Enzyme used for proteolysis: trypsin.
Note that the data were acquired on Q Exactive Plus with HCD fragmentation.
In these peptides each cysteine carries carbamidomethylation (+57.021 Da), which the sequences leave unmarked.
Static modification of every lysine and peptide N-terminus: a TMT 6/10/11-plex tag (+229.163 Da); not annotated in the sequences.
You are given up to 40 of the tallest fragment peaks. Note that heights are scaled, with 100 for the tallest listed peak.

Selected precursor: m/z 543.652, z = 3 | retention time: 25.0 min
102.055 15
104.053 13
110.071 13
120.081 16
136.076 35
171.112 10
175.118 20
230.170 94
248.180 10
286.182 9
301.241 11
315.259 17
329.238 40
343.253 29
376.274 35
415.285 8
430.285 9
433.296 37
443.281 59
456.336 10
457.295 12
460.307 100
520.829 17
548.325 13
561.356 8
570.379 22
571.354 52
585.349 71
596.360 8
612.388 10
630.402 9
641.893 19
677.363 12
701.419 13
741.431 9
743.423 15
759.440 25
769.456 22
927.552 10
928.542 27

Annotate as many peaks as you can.
102.055 = Imm-E; 175.118 = y1; 230.170 = tag ion; 286.182 = y5++; 315.259 = a1; 343.253 = b1; 456.336 = b2; 571.354 = y5; 612.388 = b4-H2O; 630.402 = b4; 741.431 = b5-H2O; 759.440 = b5; 769.456 = y7

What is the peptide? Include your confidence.
IISSETPTPSVLR (confidence 99%)